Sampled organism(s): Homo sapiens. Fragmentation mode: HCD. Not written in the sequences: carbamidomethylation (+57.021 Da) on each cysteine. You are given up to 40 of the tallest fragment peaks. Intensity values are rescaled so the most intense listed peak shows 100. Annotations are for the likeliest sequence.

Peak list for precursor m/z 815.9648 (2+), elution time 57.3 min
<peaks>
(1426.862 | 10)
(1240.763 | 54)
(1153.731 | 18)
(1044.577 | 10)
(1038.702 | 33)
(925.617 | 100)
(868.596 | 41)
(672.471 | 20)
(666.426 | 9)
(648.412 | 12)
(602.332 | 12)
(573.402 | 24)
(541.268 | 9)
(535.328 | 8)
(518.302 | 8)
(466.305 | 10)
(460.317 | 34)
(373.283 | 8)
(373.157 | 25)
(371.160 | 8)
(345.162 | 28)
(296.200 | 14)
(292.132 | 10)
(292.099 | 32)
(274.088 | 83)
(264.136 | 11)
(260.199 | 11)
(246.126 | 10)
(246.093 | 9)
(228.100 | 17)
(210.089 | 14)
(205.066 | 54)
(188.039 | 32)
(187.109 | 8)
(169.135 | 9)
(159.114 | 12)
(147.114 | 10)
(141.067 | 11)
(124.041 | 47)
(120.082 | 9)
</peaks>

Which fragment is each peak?
141.067 → b(2)-CH4SO+
147.114 → y(1)+
159.114 → internal SV-CO
187.109 → internal SV
205.066 → b(2)+
228.100 → b(3)-CH4SO+
260.199 → y(2)+
274.088 → b(3)-H2O+
292.099 → b(3)+
296.200 → internal PVV
373.157 → b(4)-H2O+
373.283 → y(3)+
460.317 → y(4)+
573.402 → y(5)+
672.471 → y(6)+
868.596 → y(8)+
925.617 → y(9)+
1038.702 → y(10)+
1153.731 → y(11)+
1240.763 → y(12)+
1426.862 → y(14)+

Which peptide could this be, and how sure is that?
GM(+15.99)SVSDLGPVVLSLLK, probability 0.99

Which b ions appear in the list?
b2 and b3.

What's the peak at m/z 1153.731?
For m/z 1153.731, the assignment is y(11)+: the last 11 residues (DLGPVVLSLLK), charge 1+.

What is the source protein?
NmrA-like family domain-containing protein 1 (NMRAL1, Q9HBL8), residues 187 to 202.

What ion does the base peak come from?
For m/z 925.617, the assignment is y(9)+: the last 9 residues (GPVVLSLLK), charge 1+.